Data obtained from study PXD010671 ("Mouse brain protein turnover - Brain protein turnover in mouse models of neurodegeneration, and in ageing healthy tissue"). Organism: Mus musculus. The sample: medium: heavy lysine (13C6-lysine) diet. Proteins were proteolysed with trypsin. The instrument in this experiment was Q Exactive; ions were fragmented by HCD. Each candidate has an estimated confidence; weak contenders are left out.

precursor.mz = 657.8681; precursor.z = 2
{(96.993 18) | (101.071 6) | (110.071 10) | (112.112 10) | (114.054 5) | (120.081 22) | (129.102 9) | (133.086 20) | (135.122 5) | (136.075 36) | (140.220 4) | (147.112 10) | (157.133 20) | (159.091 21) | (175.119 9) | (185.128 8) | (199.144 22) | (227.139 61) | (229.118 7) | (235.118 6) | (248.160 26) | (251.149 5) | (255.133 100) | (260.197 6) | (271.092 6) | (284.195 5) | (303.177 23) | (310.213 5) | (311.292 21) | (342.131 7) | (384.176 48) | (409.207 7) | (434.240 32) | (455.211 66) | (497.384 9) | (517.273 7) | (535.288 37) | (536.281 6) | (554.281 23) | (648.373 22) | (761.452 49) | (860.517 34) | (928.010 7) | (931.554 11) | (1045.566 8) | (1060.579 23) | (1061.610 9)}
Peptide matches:
#1 (+26.02)-IDEAVLITWTK, probability 90%
Modifications: an acetaldehyde adduct on the N-terminus | Calculated monoisotopic mass: 1313.7231 Da | Precursor mass error: -1.1 ppm | Intensity explained: 63% | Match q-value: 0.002 | Protein's organism: Mus musculus | Residues the ladder does not order: I1-D2
Ion assignments: 112.112 (a1), 129.102 (y1-H2O), 147.112 (y1), 159.091 (imm. W), 227.139 (a2), 248.160 (y2), 255.133 (b2), 284.195 (int AVL), 384.176 (b3), 434.240 (y3), 455.211 (b4), 517.273 (y4-H2O), 535.288 (y4), 554.281 (b5), 648.373 (y5), 761.452 (y6), 860.517 (y7), 931.554 (y8)